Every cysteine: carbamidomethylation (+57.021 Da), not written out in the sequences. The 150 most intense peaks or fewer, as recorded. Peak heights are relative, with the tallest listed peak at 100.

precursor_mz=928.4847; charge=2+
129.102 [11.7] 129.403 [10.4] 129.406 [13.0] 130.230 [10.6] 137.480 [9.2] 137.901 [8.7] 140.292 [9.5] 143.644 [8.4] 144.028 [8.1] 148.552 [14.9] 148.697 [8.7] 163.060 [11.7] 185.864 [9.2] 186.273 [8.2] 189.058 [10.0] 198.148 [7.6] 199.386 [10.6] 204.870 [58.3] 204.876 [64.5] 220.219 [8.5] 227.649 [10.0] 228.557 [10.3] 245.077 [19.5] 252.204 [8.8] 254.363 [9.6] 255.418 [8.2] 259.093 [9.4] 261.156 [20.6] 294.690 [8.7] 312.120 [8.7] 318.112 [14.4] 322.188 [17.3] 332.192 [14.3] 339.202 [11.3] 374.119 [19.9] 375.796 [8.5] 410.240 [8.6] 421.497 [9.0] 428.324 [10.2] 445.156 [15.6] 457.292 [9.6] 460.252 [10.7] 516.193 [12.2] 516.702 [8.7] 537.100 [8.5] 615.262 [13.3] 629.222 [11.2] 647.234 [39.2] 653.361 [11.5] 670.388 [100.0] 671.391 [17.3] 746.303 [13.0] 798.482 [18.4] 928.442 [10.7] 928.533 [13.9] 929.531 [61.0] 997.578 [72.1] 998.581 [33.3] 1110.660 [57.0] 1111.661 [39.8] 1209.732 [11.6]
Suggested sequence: AMDEEAVIAQKPLQANK [99%]
Formula: C79H134N22O27S | Precursor error: +2.1 ppm | Explained intensity: 52% | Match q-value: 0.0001 | Stretches of unproven order: A1-D3, E4-A6, A9-Q10, P12-L13, N16-K17
Identified fragments: 261.16 [y2], 332.19 [y3], 460.25 [y4], 670.39 [y6], 798.48 [y7], 997.58 [y9], 1110.66 [y10], 1209.73 [y11], 318.11 [b3], 647.23 [b6], 746.30 [b7], 129.10 [y1-H2O], 653.36 [y6-NH3], 629.22 [b6-H2O], 245.08 [internal DE], 259.09 [internal EE], 339.20 [internal PLQ], 374.12 [internal DEE], 410.24 [internal PLQA], 445.16 [internal DEEA], 671.39 [y6 isotope], 998.58 [y9 isotope], 1111.66 [y10 isotope]

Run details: The peptides come from proteins digested with trypsin. Note that the instrument was Q Exactive.